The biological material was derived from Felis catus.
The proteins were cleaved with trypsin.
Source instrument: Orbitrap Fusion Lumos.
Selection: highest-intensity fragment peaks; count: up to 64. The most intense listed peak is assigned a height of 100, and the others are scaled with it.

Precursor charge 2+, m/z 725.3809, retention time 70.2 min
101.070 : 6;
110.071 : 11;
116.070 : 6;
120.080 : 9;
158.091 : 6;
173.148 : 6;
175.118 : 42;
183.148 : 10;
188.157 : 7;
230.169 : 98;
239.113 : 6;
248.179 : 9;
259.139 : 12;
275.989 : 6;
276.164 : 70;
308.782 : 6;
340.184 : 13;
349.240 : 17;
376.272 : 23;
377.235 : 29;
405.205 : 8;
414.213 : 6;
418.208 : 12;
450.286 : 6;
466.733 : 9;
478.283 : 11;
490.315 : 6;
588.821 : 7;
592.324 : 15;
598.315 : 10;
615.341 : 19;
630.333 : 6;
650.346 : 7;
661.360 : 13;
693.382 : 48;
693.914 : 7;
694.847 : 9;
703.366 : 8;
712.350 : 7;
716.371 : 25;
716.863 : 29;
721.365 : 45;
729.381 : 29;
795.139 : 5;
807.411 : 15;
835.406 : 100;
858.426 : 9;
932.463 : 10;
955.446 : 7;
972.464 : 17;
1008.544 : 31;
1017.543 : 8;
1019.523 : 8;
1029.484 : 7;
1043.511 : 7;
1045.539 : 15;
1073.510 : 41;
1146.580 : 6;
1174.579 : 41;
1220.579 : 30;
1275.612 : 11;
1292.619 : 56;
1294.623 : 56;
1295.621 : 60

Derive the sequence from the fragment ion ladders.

The neutral mass is 1448.747 Da for the 2+ precursor at m/z 725.3809.

We read the y series from the C-terminus, starting from water plus a proton (19.018):
y1 175.118: +156.100 = R
y2 276.164: +101.046 = T
y3 405.205: +129.041 = E
y5 615.341: +210.136 = a mass that would fit L/I + P
y6 729.381: +114.040 = N
y7 858.426: +129.045 = E
y8 972.464: +114.038 = N
y9 1073.510: +101.046 = T
Mass difference, last y ion to MH+: 376.24 = F with the terminal +229.16

b series, reading in from the N-terminus, initial value a proton (1.007):
b1 377.235: +376.228 = F with the terminal +229.16
b2 478.283: +101.048 = T
b3 592.324: +114.041 = N
b4 721.365: +129.041 = E
b5 835.406: +114.041 = N
b6 932.463: +97.057 = P
b7 1045.539: +113.076 = L/I
b8 1174.579: +129.040 = E
Mass difference, last b ion to MH+ minus H2O: 257.16 = a mass that would fit R + T

Result: [TMT6plex]-FTNENPLETR, 1448.746 Da (calculated). The ladders do not distinguish L from I.

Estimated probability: 0.99
What each peak is: y1 175.118; y2 276.164; y3 405.205; y5 615.341; y6 729.381; y7 858.426; y8 972.464; y9 1073.510; b1 377.235; b2 478.283; b3 592.324; b4 721.365; b5 835.406; b6 932.463; b7 1045.539; b8 1174.579; y1-NH3 158.091; y2-NH3 259.139; y5-NH3 598.315; y6-NH3 712.350; y8-NH3 955.446; a1 349.240; a2 450.286; a5 807.411; a7 1017.543; prec-H2O²⁺ 716.371; prec-NH3²⁺ 716.863; PLE internal 340.184; F immonium 120.080; intact tag 230.169